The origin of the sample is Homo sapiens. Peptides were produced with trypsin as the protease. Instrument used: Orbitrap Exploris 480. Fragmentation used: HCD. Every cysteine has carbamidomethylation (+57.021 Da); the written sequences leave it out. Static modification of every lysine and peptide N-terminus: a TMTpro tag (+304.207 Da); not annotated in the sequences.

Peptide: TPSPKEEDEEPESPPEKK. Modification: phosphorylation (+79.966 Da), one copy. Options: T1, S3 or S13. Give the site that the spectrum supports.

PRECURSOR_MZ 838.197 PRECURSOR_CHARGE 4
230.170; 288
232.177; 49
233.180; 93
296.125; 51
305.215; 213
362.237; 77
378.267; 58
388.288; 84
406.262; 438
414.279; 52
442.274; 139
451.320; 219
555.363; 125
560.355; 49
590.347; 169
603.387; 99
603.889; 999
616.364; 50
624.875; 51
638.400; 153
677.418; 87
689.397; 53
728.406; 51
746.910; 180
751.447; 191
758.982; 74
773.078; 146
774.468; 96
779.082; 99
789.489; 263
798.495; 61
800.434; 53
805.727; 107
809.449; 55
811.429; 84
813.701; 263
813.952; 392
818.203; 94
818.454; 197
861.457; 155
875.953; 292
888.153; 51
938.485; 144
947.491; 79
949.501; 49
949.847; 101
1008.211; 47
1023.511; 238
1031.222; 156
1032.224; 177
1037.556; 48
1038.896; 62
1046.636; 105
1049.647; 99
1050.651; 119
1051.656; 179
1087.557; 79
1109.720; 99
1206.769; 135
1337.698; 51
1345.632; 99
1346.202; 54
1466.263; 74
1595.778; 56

Localization to S13 is in line with b3 at 590.347, b8^2 at 746.910 and b10^2 at 875.953; localization to S3 is not. It is S13, and not T1, that fits b1 at 406.262, b8^2 at 746.910 and b10^2 at 875.953. S13 is the modified position, so the peptide reads TPSPKEEDEEPES(ph)PPEKK.

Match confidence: 99%
What each peak is:
m/z 305.22: intact tag
m/z 378.27: a1
m/z 406.26: b1
m/z 451.32: y1
m/z 555.36: y4^2
m/z 560.36: b5^2
m/z 590.35: b3
m/z 603.89: y5^2
m/z 616.36: b6-NH3^2
m/z 624.88: b6^2
m/z 638.40: y6-H3PO4^2
m/z 689.40: b7^2
m/z 746.91: b8^2
m/z 751.45: y8-H3PO4^2
m/z 800.43: y8^2
m/z 811.43: b9^2
m/z 813.70: precursor-H3PO4^4
m/z 813.95: precursor-H3PO4^4 13C
m/z 875.95: b10^2
m/z 1023.51: b13-H3PO4^2
m/z 1109.72: y4
m/z 1206.77: y5